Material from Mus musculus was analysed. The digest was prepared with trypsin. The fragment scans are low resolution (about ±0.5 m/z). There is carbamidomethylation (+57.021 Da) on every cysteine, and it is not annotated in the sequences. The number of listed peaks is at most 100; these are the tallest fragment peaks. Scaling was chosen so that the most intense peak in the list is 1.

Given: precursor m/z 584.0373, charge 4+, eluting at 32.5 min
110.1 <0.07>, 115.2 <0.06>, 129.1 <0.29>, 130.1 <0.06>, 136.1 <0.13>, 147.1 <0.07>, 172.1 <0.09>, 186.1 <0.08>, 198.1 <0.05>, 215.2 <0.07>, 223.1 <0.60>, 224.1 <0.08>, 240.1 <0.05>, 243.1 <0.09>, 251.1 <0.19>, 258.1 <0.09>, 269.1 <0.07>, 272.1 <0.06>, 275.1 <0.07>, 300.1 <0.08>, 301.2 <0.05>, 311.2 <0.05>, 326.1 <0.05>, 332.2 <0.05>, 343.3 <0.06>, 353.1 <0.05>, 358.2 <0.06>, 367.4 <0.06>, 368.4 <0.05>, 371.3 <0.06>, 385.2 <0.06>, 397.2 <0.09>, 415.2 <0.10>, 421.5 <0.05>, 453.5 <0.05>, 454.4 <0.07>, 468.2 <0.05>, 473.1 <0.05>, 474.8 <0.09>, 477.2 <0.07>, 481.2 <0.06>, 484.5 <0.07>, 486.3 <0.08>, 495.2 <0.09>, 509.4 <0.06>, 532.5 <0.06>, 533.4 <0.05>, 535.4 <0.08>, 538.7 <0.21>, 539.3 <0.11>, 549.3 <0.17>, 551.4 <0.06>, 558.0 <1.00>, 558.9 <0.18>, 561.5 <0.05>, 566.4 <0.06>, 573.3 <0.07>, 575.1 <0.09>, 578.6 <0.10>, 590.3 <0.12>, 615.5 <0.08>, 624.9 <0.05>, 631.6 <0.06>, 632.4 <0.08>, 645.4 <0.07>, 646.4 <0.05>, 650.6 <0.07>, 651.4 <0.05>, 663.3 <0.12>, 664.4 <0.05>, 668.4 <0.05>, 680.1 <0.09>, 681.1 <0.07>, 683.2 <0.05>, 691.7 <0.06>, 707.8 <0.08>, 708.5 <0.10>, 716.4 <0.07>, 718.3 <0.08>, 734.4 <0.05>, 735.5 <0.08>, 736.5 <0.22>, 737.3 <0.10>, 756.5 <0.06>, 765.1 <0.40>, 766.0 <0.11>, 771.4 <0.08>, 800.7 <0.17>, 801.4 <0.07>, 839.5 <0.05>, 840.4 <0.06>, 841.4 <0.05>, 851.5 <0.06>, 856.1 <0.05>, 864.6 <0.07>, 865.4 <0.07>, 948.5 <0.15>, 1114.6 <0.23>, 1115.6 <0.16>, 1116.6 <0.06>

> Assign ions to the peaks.
147.1	y1
275.1	y2
590.3	y4
718.3	y5
1114.6	y9
615.5	y10 2+
707.8	y13 2+
736.5	y14 2+
765.1	y15 2+
800.7	y16 2+
251.1	b2
535.4	b6
663.3	b8
734.4	b9
129.1	y1-H2O
258.1	y2-NH3
645.4	b8-H2O
716.4	b9-H2O
223.1	a2
558.0	y17 3+ or y9 2+
136.1	immonium Y
664.4	b8 isotope
1115.6	y9 isotope

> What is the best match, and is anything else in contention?
SYLGGGAGAAGGGGADPGNKKWEQK
ID confidence: almost certain, 99%

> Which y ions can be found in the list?
y1, y2, y4, y5, y9, y10, y13, y14, y15 and y16.

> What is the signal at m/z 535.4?
m/z 535.4: b6, the first 6 residues (SYLGGG), charge 1+.